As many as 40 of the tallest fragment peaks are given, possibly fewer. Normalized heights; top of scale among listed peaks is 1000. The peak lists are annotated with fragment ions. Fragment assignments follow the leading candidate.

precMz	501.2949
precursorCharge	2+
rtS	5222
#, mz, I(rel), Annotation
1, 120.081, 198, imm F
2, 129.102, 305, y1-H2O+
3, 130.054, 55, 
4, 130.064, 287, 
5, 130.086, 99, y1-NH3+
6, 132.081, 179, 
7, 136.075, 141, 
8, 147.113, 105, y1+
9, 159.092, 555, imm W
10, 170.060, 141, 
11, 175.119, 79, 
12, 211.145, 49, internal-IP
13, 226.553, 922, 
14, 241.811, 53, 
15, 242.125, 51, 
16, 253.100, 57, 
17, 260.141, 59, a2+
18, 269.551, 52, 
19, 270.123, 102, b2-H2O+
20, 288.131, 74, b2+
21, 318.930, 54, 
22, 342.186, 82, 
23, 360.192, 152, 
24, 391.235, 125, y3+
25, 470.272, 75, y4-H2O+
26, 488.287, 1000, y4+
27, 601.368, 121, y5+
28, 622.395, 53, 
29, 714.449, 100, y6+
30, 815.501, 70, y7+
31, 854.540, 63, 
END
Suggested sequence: WTIIPPFK - 99%
Mods: none
Error: +0.7 ppm
Share of listed intensity explained: 56%
Bond coverage: 6 of 7
Taxon: Fervidobacterium pennivorans
Measured neutral mass: 1000.575 Da
Specificity: one end was not made by the enzyme
Order taken from the database: P6-F7

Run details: The sample derives from Fervidobacterium pennivorans DSM 9078. The peptides result from digestion with trypsin. Instrument: Orbitrap Exploris 480.